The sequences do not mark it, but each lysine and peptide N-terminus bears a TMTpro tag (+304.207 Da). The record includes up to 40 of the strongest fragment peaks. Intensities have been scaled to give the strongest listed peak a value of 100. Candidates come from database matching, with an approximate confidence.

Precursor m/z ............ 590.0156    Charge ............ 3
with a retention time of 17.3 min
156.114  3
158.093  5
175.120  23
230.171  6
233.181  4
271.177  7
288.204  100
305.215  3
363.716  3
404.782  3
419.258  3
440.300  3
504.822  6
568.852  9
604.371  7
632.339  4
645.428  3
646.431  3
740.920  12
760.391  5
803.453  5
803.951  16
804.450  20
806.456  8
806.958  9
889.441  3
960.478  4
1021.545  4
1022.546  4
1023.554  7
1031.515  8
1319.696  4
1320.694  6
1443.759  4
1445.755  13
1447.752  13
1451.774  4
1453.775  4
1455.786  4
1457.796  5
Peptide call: KAAEQAASDLR (99%)
Modified residues: only the fixed ones | Chemical formula: C63[13C]14H132N18[15N]4O24 | Precursor error: +6.4 ppm | Matched intensity: 56% | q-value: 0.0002 | Protein's organism: Mus musculus | Observed mass: 1767.025 Da | Order not shown by the fragments: A7-D9
Peaks accounted for:
175.120  y1 +R
288.204  y2 +L
632.339  y6
760.391  y7 +Q
889.441  y8 +E
960.478  y9 +A
1031.515  y10 +A
404.782  b2++ +KA
440.300  b3++ +A
504.822  b4++ +E
568.852  b5++ +Q
604.371  b6++ +A
740.920  b9++ +ASD
158.093  y1-NH3
271.177  y2-NH3
305.215  whole tag

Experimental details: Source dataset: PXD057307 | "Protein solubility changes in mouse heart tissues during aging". Sample origin: Mus musculus. The study examines how protein solubility changes in mouse heart tissue with aging, profiling soluble and insoluble protein fractions. Samples from different ages were labeled with 18-plex TMT, pooled and fractionated, so each run holds all conditions. Protease used: trypsin. For these measurements the instrument was Q Exactive HF and fragmentation was done by HCD.